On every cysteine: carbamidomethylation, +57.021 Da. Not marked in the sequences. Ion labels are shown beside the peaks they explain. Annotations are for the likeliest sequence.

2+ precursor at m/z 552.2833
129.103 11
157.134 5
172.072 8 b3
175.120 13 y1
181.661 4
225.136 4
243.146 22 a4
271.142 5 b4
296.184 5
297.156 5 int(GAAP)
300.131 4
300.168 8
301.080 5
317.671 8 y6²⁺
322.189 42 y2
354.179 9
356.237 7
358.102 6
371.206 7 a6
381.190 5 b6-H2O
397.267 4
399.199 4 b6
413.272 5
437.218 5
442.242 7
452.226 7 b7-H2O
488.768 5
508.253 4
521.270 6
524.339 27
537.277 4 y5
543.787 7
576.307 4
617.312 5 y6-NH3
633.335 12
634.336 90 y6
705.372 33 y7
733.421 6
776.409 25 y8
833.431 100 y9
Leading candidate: GGGVGAAPGTGFR, firm, 99%
Mods: none | Molecular formula: C47H74N16O15 | Calculated monoisotopic mass: 1102.5520 Da | Intensity explained: 70% | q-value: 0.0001 | Organism: Mycobacterium tuberculosis | Stretches of unproven order: G9-G11

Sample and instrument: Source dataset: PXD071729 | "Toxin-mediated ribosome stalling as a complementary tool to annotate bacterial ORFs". Species: Mycobacterium tuberculosis H37Rv. Cultures induced with anhydrotetracycline 36 h, labelled with azidohomoalanine 12 h; newly synthesized proteins captured on alkyne click-chemistry resin, on-column trypsin digestion; label-free LC-MS/MS on Orbitrap Eclipse. Enzyme used for proteolysis: trypsin. Instrument = Orbitrap Eclipse.